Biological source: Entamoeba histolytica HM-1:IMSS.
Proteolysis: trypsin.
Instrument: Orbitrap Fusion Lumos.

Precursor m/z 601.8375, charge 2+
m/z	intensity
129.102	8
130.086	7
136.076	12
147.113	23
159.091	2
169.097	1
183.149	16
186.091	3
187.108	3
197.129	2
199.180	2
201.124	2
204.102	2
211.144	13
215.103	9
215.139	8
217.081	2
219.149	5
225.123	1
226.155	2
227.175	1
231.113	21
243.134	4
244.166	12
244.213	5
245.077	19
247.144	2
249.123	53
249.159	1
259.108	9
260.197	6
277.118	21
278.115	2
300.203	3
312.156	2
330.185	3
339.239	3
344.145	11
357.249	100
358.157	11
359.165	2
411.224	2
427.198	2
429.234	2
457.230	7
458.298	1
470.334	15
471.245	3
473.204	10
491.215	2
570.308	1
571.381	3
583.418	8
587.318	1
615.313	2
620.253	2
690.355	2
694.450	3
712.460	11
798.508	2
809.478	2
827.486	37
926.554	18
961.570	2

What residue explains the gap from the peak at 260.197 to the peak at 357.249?
The spacing comes out at 97.052. That corresponds to proline (P), residue mass 97.053.

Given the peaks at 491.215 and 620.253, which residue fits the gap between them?
Observed difference: 129.038. Matching residue: glutamate (E). Residue mass: 129.043.

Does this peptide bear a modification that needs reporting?
No, none to report.

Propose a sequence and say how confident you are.
EFVDEIIPIK (99%)

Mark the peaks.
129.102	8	y1-H2O
130.086	7	y1-NH3
136.076	12	?
147.113	23	y1
159.091	2	?
169.097	1	?
183.149	16	IP-CO internal
186.091	3	?
187.108	3	VD-CO internal
197.129	2	?
199.180	2	II-CO internal
201.124	2	?
204.102	2	?
211.144	13	IP internal
215.103	9	VD internal
215.139	8	EI-CO internal
217.081	2	DE-CO internal
219.149	5	FV-CO internal
225.123	1	EI-H2O internal
226.155	2	?
227.175	1	II internal
231.113	21	?
243.134	4	EI internal
244.166	12	?
244.213	5	?
245.077	19	DE internal
247.144	2	FV internal
249.123	53	a2
249.159	1	?
259.108	9	b2-H2O
260.197	6	y2
277.118	21	b2
278.115	2	?
300.203	3	?
312.156	2	?
330.185	3	?
339.239	3	y3-H2O
344.145	11	VDE internal
357.249	100	y3
358.157	11	?
359.165	2	?
411.224	2	?
427.198	2	?
429.234	2	?
457.230	7	VDEI internal
458.298	1	?
470.334	15	y4
471.245	3	DEII internal
473.204	10	b4-H2O
491.215	2	b4
570.308	1	?
571.381	3	?
583.418	8	y5
587.318	1	?
615.313	2	?
620.253	2	b5
690.355	2	?
694.450	3	y6-H2O
712.460	11	y6
798.508	2	?
809.478	2	y7-H2O
827.486	37	y7
926.554	18	y8
961.570	2	?

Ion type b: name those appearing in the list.
b2, b4 and b5.